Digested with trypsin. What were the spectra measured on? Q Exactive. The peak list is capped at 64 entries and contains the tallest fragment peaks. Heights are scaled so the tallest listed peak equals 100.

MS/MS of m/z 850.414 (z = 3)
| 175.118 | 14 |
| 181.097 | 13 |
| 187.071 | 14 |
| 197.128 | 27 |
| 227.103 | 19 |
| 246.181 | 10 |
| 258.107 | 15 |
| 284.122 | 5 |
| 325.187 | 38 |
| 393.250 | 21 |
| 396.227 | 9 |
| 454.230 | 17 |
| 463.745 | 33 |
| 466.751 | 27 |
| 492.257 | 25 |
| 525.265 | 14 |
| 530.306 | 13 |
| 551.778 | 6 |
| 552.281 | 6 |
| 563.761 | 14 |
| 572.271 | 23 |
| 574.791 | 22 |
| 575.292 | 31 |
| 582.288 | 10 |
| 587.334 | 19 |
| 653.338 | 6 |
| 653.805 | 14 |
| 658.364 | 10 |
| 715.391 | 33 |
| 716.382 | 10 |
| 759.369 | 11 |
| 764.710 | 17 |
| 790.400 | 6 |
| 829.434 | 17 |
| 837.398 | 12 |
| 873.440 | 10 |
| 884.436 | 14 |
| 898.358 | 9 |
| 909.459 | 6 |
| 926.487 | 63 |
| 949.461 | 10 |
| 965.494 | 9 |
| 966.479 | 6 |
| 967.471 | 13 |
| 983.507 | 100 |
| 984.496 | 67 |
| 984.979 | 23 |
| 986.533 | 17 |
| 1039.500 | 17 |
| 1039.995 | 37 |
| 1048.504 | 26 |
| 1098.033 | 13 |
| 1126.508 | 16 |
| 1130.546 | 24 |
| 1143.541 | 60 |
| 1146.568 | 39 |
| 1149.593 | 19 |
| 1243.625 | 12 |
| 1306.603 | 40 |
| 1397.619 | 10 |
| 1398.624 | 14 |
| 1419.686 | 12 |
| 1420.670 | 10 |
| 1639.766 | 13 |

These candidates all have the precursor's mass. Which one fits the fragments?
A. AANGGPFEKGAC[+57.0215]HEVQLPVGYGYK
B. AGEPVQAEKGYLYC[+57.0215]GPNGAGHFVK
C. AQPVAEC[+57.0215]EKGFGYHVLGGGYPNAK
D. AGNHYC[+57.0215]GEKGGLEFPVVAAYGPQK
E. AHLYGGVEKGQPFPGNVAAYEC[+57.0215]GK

B; AGEPVQAEKGYLYC[+57.0215]GPNGAGHFVK.

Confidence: very high
Peak labels: internal GE (187.07), y3(2+) (197.13), internal EP (227.10), y2 (246.18), b3 (258.11), internal GEP (284.12), internal PVQ (325.19), y3 (393.25), internal PVQA (396.23), b5 (454.23), y9(2+) (463.75), y10(2+) (492.26), internal PVQAE (525.27), y4 (530.31), y11-NH3(2+) (563.76), y11(2+) (572.27), b6 (582.29), y5 (587.33), y12(2+) (653.81), y6 (658.36), y7 (715.39), y21(3+) (764.71), y8 (829.43), y16(2+) (884.44), y9-NH3 (909.46), y9 (926.49), b10-H2O (949.46), y10-NH3 (966.48), b10 (967.47), y10 (983.51), y19-H2O(2+) (1039.50), y19-NH3(2+) (1040.00), y19(2+) (1048.50), y20(2+) (1098.03), y11-NH3 (1126.51), b11 (1130.55), y11 (1143.54), y21(2+) (1146.57), b12 (1243.63), y12 (1306.60), y13 (1419.69), y15 (1639.77)